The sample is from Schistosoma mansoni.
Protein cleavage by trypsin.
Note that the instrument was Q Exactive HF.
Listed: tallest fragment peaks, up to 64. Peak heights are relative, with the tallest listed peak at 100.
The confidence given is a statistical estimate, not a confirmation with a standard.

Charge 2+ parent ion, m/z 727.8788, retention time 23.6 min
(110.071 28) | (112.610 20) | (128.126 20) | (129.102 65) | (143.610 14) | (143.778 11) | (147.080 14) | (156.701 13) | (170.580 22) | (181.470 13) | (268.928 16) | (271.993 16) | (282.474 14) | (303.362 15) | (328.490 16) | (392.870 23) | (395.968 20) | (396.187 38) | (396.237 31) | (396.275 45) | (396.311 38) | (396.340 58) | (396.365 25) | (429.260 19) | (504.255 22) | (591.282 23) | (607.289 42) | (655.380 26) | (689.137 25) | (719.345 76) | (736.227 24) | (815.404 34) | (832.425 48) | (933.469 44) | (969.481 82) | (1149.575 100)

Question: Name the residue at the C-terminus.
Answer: R, arginine.

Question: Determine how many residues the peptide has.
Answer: 12 amino acid residues.

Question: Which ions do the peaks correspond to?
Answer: 504.255 y4, 591.282 y5 +S, 719.345 y6 +Q, 832.425 y7 +L, 969.481 y8 +H, 607.289 y10^2 +PM(+15.99), 815.404 y7-NH3, 1149.575 b10-NH3, 110.071 immonium H

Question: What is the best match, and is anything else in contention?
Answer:
1. KLPM(+15.99)HLQSSQNR (99%)